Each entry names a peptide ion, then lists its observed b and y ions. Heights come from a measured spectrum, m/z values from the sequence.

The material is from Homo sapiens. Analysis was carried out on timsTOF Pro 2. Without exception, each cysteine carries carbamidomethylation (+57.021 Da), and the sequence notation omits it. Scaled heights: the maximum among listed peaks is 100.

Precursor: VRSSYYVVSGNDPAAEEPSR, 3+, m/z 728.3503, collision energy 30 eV
262.1510/41 y2
359.2037/40 y3
378.6874/52 b6 2+
428.2216/46 b7 2+
428.7116/86 y8 2+
430.2408/23 b4
477.7558/18 b8 2+
486.2251/39 y9 2+
488.2463/14 y4
521.2719/29 b9 2+
571.7573/25 y11 2+
593.3042/42 b5
606.8040/30 b11 2+
615.2733/62 y12 2+
617.2889/33 y5
664.3175/92 b12 2+
664.8075/73 y13 2+
688.3260/67 y6
712.8439/37 b13 2+
714.3417/24 y14 2+
756.3675/45 b6
759.3632/69 y7
783.8810/27 b15 2+
848.4023/40 b16 2+
855.4359/100 b7
856.4159/86 y8
912.9236/65 b17 2+
954.5043/47 b8
971.4429/28 y9
1041.5364/32 b9
1085.4858/27 y10
1098.5579/27 b10
1142.5072/18 y11
1212.6007/27 b11
1229.5393/28 y12
1327.6277/22 b12
1328.6077/13 y13

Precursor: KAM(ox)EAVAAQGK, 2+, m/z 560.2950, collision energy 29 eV
200.1394/100 b2
347.1747/74 b3
474.2671/78 y5
547.2545/85 b5
573.3355/67 y6
644.3726/36 y7
646.3229/52 b6
717.3600/28 b7
773.4152/78 y8
788.3971/48 b8
916.4557/71 b9
920.4506/24 y9
973.4772/30 b10
991.4877/49 y10

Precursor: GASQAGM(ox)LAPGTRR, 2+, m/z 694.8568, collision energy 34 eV
586.3420/86 y5
657.3791/92 y6
732.3345/69 b8
770.4631/100 y7
900.4244/19 b10
1214.5946/92 b13

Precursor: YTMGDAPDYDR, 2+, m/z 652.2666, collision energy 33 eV
265.1183/18 b2
396.1588/10 b3
453.1802/19 b4
453.2092/22 y3
568.2072/43 b5
568.2361/23 y4
639.2443/11 b6
665.2889/76 y5
736.2971/29 b7
736.3260/45 y6
851.3240/7 b8
851.3530/38 y7
908.3745/61 y8
1014.3873/4 b9
1039.4149/100 y9
1140.4626/33 y10

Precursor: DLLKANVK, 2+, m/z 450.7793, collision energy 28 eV
229.1183/6 b2
342.2024/16 b3
360.2242/13 y3
431.2613/39 y4
470.2973/12 b4
541.3344/31 b5
559.3562/100 y5
655.3774/28 b6
672.4403/61 y6
754.4457/12 b7
785.5244/11 y7